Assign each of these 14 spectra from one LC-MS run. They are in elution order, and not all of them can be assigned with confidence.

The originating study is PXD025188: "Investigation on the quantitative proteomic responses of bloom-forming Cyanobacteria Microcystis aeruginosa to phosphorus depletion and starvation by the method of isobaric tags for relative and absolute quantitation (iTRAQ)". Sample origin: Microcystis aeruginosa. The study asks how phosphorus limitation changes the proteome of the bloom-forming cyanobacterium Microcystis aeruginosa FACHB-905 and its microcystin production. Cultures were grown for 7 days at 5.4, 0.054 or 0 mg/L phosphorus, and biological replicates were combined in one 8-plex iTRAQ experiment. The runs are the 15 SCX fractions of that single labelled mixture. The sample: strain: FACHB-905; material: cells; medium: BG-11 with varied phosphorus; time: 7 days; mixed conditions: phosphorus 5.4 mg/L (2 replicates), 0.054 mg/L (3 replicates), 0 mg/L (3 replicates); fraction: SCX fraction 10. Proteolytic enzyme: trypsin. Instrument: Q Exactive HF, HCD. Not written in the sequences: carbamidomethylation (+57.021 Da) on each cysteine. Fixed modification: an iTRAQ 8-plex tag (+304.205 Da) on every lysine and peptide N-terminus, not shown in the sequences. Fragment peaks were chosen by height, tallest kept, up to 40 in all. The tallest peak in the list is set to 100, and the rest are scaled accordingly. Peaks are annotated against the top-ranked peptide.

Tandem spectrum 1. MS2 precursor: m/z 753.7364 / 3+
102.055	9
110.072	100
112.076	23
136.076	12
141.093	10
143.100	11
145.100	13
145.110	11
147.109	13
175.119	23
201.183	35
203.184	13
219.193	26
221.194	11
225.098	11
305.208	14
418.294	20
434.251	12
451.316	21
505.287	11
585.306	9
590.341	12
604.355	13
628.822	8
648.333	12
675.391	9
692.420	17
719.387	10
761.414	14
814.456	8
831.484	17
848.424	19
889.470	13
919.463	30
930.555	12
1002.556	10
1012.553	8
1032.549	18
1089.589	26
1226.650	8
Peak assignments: 175.119 (y1) | 648.333 (y6) | 761.414 (y7) | 889.470 (y8) | 1002.556 (y9) | 1089.589 (y10) | 1226.650 (y11) | 418.294 (b1) | 590.341 (b3) | 719.387 (b4) | 848.424 (b5) | 919.463 (b6) | 1032.549 (b7) | 585.306 (b8^2) | 628.822 (b9^2) | 225.098 (int. HS) | 102.055 (immonium E) | 110.072 (immonium H)
Match: IGDEEAIHSLQILSSGER isolated at M+1
Confidence in the match: very strong, 99%
From protein: AAA+ ATPase domain-containing protein (MAE_47850, B0JVL4)
Taxon: Microcystis aeruginosa
Order not fixed by the main ion series: G2-D3, L13-E17

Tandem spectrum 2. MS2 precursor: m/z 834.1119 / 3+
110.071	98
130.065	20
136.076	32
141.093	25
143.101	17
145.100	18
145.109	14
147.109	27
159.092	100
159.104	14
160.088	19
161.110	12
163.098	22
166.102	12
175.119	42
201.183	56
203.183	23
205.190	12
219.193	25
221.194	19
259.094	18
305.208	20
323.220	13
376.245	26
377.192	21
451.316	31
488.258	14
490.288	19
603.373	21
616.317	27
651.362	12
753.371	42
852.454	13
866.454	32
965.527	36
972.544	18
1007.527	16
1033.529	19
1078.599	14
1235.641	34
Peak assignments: 175.119 (y1) | 488.258 (y4) | 616.317 (y5) | 753.371 (y6) | 377.192 (y6^2) | 866.454 (y7) | 965.527 (y8) | 1078.599 (y9) | 376.245 (b1) | 490.288 (b2) | 603.373 (b3) | 1007.527 (b7) | 1235.641 (b9) | 1033.529 (b16-NH3^2) | 110.071 (immonium H) | 159.092 (immonium W)
Match: ANLTTSDIDWLVLHQANQR isolated at M+1
Confidence in the match: very strong, 99%
From protein: Beta-ketoacyl-[acyl-carrier-protein] synthase III (fabH, B0JXE2)
Taxon: Microcystis aeruginosa
Order not fixed by the main ion series: T4-D7, I8-D9, A16-Q18

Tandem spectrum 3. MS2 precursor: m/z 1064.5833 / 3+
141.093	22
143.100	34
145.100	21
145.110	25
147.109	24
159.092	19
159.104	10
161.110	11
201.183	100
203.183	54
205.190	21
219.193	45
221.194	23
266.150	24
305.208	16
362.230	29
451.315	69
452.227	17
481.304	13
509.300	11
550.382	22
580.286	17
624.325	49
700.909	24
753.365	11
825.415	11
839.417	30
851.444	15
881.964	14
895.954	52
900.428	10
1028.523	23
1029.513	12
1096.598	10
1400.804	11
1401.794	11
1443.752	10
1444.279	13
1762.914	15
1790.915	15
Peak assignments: 451.315 (y1) | 550.382 (y2) | 1400.804 (y10) | 700.909 (y10^2) | 362.230 (b1) | 509.300 (b2) | 624.325 (b3) | 753.365 (b4) | 900.428 (b5) | 839.417 (b12^2) | 1790.915 (b13) | 895.954 (b13^2) | 1028.523 (b16^2) | 481.304 (a2) | 1762.914 (a13) | 266.150 (int. PPA) | 452.227 (int. PPAW) | 580.286 (int. PPAWQ) | 159.092 (immonium W) | 305.208 (cleaved tag)
Match: GFDEFQNNRPPAIPPAWQSALVK isolated at M+1
Confidence in the match: strong, 90%
From protein: Uncharacterized protein (MAE_17370, B0JW79)
Taxon: Microcystis aeruginosa
Order not fixed by the main ion series: Q6-A12, P14-A16, W17-L21

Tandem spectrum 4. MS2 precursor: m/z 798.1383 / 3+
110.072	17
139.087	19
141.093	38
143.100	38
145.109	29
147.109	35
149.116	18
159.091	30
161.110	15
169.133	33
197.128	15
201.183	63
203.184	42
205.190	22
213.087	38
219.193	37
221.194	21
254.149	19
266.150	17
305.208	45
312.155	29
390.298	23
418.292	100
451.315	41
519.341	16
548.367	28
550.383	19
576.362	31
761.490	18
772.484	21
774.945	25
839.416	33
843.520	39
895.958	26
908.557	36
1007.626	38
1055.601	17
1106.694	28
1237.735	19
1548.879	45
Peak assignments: 451.315 (y1) | 548.367 (y2) | 761.490 (y4) | 908.557 (y5) | 1007.626 (y6) | 1106.694 (y7) | 1237.735 (y8) | 1548.879 (y11) | 774.945 (y11^2) | 418.292 (b1) | 519.341 (b2) | 576.362 (b3) | 772.484 (b5) | 843.520 (b6) | 1055.601 (b8) | 390.298 (a1) | 169.133 (int. PV-CO) | 197.128 (int. PV) | 213.087 (int. PD) | 254.149 (int. GPV) | 312.155 (int. PDV)
Match: ITGPVAPDVMVVFGRPK isolated at M+1
Confidence in the match: very strong, 99%
Order not fixed by the main ion series: P4-V5, P7-D8, G14-R15

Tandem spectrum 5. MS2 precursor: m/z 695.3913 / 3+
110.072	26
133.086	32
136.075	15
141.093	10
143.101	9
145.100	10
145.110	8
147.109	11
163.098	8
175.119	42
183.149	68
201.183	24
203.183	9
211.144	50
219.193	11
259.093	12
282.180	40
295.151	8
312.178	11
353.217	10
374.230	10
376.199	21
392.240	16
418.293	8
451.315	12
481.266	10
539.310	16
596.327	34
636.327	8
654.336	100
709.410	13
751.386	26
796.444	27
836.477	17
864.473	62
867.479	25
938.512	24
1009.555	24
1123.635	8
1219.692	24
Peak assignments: 175.119 (y1) | 312.178 (y2) | 596.327 (y5) | 709.410 (y6) | 796.444 (y7) | 867.479 (y8) | 938.512 (y9) | 1009.555 (y10) | 1219.692 (y12) | 392.240 (b1) | 539.310 (b2) | 654.336 (b3) | 751.386 (b4) | 864.473 (b5) | 295.151 (y2-NH3) | 636.327 (b3-H2O) | 836.477 (a5) | 183.149 (int. PI-CO) | 211.144 (int. PI) | 282.180 (int. PLA) | 353.217 (int. PLAA) | 110.072 (immonium H)
Match: SFDPIPLAAASLGQVHR isolated at M+1
Confidence in the match: very strong, 99%
From protein: Protein kinase domain-containing protein (MAE_44640, B0JTI3)
Taxon: Microcystis aeruginosa
Order not fixed by the main ion series: P6-L7, G13-V15

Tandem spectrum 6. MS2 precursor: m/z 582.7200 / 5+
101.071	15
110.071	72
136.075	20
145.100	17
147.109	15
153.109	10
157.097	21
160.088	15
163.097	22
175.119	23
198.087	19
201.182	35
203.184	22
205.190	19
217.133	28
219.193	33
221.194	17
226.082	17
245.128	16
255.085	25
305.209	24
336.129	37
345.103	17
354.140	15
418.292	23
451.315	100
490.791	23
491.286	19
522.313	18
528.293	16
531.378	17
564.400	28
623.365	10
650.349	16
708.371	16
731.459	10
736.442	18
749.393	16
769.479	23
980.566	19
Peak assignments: 451.315 (y1) | 564.400 (y2) | 418.292 (b1) | 531.378 (b2) | 769.479 (b4) | 980.566 (b6) | 490.791 (b6^2) | 650.349 (b9^2) | 749.393 (b11-NH3^2) | 345.103 (int. DND) | 110.071 (immonium H) | 305.209 (cleaved tag)
Match: IITHPNFN(deam)GNTLDNDIM(ox)LIK isolated at M+1
Confidence in the match: weak, 60%

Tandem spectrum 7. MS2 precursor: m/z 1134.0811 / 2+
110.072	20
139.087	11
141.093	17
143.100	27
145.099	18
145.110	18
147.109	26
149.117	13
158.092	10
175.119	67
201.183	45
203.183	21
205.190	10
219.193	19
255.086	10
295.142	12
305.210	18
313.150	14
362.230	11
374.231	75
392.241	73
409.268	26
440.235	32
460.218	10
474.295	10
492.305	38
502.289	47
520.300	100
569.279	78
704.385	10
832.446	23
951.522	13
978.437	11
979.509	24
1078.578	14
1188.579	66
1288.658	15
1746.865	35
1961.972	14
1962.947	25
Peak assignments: 175.119 (y1) | 440.235 (y4) | 569.279 (y5) | 978.437 (y8) | 1188.579 (y10) | 1746.865 (y15) | 392.241 (b1) | 520.300 (b2) | 704.385 (b4) | 832.446 (b5) | 979.509 (b6) | 1078.578 (b7) | 158.092 (y1-NH3) | 502.289 (b2-H2O) | 492.305 (a2) | 951.522 (a6) | 295.142 (int. FF) | 313.150 (int. QPS) | 460.218 (int. PSQF) | 110.072 (immonium H) | 305.210 (cleaved tag)
Match: SQPSQFVPIFFDEAGHR isolated at M+1
Confidence in the match: very strong, 99%
From protein: Transketolase (MAE_61820, B0JKF0)
Taxon: Microcystis aeruginosa
Order not fixed by the main ion series: P3-S4, P8-I9, F10-D12, A14-H16

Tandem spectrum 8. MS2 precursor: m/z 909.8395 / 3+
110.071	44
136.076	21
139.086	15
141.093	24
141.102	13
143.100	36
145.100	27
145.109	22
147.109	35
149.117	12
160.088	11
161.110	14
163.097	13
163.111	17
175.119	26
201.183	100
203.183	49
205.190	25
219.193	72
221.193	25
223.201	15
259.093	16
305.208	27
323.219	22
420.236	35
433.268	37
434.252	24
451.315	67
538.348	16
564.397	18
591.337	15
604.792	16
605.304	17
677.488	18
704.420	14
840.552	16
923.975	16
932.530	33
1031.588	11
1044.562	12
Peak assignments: 451.315 (y1) | 564.397 (y2) | 677.488 (y3) | 840.552 (y4) | 433.268 (b1) | 591.337 (b3) | 704.420 (b4) | 932.530 (b6) | 1031.588 (b7) | 110.071 (immonium H) | 136.076 (immonium Y) | 305.208 (cleaved tag)
Match: QGTILDVGCGLGATTHYLLK isolated at M+2
Confidence in the match: strong, 90%
From protein: Putative methyltransferase (MAE_59960, B0JJW4)
Taxon: Microcystis aeruginosa
Order not fixed by the main ion series: G2-T3, L5-D6, G8-H16

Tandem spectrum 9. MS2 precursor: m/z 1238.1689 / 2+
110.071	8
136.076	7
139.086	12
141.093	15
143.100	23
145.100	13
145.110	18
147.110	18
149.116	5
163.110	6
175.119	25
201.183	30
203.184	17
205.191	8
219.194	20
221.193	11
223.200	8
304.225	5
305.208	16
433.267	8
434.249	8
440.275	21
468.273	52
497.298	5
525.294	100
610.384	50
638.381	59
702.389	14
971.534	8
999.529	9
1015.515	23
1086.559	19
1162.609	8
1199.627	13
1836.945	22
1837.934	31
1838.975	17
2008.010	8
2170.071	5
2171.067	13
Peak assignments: 175.119 (y1) | 702.389 (y7) | 1015.515 (y10) | 1086.559 (y11) | 1199.627 (y12) | 1836.945 (y17) | 468.273 (b1) | 525.294 (b2) | 638.381 (b3) | 1162.609 (b7) | 497.298 (a2) | 610.384 (a3) | 136.076 (immonium Y) | 1837.934 (y17 13C)
Match: YGLPTYYIIAPSEASANLAR isolated at M+1
Confidence in the match: very strong, 99%
From protein: Glutamyl-tRNA(Gln) amidotransferase subunit A (gatA, B0JSX3)
Taxon: Microcystis aeruginosa
Order not fixed by the main ion series: P4-Y7, P11-E13, A14-A19

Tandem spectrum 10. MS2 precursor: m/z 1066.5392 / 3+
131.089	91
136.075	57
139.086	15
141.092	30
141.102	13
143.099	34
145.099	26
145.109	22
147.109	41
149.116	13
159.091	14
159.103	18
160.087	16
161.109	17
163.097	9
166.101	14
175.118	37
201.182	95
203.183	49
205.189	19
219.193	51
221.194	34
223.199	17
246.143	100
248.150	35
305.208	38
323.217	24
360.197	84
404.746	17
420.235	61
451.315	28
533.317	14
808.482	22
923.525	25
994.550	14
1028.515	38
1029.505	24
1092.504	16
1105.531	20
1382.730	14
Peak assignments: 175.118 (y1) | 360.197 (y3) | 1092.504 (y9) | 420.235 (b1) | 533.317 (b2) | 1105.531 (b7) | 136.075 (immonium Y) | 159.091 (immonium W) | 305.208 (cleaved tag)
Match: DLGWEAEYEYIKPYIM(ox)PN(deam)GQR
Confidence in the match: moderate, 70%

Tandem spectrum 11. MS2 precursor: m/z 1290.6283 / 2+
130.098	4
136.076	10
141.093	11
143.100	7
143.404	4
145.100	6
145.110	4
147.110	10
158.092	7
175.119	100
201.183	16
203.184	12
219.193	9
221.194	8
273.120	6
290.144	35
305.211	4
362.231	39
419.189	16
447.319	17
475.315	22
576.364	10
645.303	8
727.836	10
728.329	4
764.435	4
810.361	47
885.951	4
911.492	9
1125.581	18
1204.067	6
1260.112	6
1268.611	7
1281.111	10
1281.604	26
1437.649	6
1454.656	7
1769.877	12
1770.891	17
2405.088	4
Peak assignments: 175.119 (y1) | 290.144 (y2) | 419.189 (y3) | 810.361 (y6) | 1454.656 (y11) | 727.836 (y11^2) | 362.231 (b1) | 475.315 (b2) | 576.364 (b3) | 764.435 (b5) | 911.492 (b6) | 1125.581 (b8) | 1769.877 (b13) | 2405.088 (b18) | 158.092 (y1-NH3) | 273.120 (y2-NH3) | 447.319 (a2) | 1281.111 (precursor-H2O^2) | 1281.604 (precursor-NH3^2) | 136.076 (immonium Y) | 305.211 (cleaved tag) | 1770.891 (b13 13C)
Match: GITMGFVDLMREDYVEEDR isolated at M+1
Confidence in the match: very strong, 99%
From protein: Ribulose bisphosphate carboxylase large chain (cbbL, B0JVL8)
Taxon: Microcystis aeruginosa
Order not fixed by the main ion series: M4-G5, V7-D8, L9-D13, Y14-E16

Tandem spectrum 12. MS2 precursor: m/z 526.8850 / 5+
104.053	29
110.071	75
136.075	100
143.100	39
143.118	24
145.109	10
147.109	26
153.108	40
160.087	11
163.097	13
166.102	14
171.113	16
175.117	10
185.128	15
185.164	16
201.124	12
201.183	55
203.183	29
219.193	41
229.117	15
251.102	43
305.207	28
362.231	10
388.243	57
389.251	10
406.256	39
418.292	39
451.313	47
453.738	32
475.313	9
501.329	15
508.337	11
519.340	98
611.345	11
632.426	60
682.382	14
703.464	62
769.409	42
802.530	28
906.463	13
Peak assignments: 451.313 (y1) | 611.345 (y2) | 682.382 (y3) | 769.409 (y4) | 906.463 (y5) | 453.738 (y5^2) | 406.256 (b1) | 519.340 (b2) | 632.426 (b3) | 703.464 (b4) | 802.530 (b5) | 501.329 (b2-H2O) | 143.118 (int. AV-CO) | 171.113 (int. AV) | 185.128 (int. IA) | 201.124 (int. ID-CO) | 229.117 (int. ID) | 104.053 (immonium M) | 110.071 (immonium H) | 136.075 (immonium Y)
Match: TLIAVIDYDMGNLHSACK isolated at M+1
Confidence in the match: strong, 95%
From protein: Imidazole glycerol phosphate synthase subunit HisH (hisH, B0JFQ9)
Taxon: Microcystis aeruginosa
Order not fixed by the main ion series: I6-L13

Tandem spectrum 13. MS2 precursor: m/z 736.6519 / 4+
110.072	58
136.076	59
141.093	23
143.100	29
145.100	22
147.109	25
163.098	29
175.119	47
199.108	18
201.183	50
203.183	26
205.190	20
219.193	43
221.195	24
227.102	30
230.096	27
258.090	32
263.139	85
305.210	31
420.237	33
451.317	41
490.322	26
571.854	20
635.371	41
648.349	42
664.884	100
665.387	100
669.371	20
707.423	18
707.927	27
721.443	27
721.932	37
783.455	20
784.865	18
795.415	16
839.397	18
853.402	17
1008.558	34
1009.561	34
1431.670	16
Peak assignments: 175.119 (y1) | 669.371 (y5) | 1008.558 (y8) | 490.322 (b3^2) | 571.854 (b4^2) | 664.884 (b6^2) | 721.443 (b7^2) | 136.076 (immonium Y) | 305.210 (cleaved tag) | 665.387 (b6^2 13C) | 1009.561 (y8 13C)
Match: KLEYEGIPCFSPELFAYLR isolated at M+3
Confidence in the match: strong, 90%
From protein: Peptide chain release factor 3 (prfC, B0JIY7)
Taxon: Microcystis aeruginosa
Order not fixed by the main ion series: K1-E3, E5-G6, P8-S11, P12-L14, F15-L18

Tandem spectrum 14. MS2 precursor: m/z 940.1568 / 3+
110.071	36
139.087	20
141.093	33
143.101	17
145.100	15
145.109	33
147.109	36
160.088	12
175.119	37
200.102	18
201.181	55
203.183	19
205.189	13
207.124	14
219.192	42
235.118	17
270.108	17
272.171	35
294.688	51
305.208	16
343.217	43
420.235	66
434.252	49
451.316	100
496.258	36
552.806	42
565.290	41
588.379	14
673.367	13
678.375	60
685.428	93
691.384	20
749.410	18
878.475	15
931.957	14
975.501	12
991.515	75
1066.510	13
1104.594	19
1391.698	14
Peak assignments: 451.316 (y1) | 588.379 (y2) | 294.688 (y2^2) | 685.428 (y3) | 343.217 (y3^2) | 434.252 (b1) | 565.290 (b2) | 678.375 (b3) | 749.410 (b4) | 991.515 (b6) | 1104.594 (b7) | 200.102 (int. AQ) | 207.124 (int. PH-CO) | 235.118 (int. PH) | 110.071 (immonium H) | 305.208 (cleaved tag)
Match: EMIAQNIFLDMTSDFAPHK isolated at M+2
Confidence in the match: very strong, 99%
From protein: Zinc-ribbon domain-containing protein (MAE_54080, B0JGG4)
Taxon: Microcystis aeruginosa
Order not fixed by the main ion series: Q5-N6, F8-A16